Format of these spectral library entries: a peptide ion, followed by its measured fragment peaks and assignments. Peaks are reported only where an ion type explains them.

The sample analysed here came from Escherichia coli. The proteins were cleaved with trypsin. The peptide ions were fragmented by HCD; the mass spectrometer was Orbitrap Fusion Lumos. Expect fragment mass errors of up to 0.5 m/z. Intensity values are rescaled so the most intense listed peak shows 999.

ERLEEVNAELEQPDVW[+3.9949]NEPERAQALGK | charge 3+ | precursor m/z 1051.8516
1441.52, 238 "b12 isotope"
1440.61, 400 "b12"
1402.59, 242 "y12"
1313.57, 407 "b11 isotope"
1312.62, 586 "b11"
1213.64, 252 "y11 isotope"
1212.62, 288 "y11"
1183.54, 335 "b10"
1071.44, 543 "b9 isotope"
1070.46, 999 "b9"
1042.59, 295 "y18^2 or a9"
970.55, 472 "y9 isotope"
969.52, 641 "y9"
941.46, 378 "b8"
870.45, 316 "b7"
857.75, 340 "y15^2"
756.28, 297 "b6"
751.57, 235 "y13^2"
728.39, 288 "a6"
657.27, 359 "b5"
640.34, 303 "b5-17"
536.05, 529 "b9^2"
528.35, 275 "b4"
516.30, 243 "y5"
499.30, 246 "y5-17"
485.33, 321 "y9^2"
388.30, 238 "y4"
371.29, 247 "a3 or y4-17"
317.34, 359 "y3"
258.10, 411 "a2"
204.24, 585 "y2"
147.07, 338 "y1"
129.11, 720 "y1-18"
Posterior probability: 90%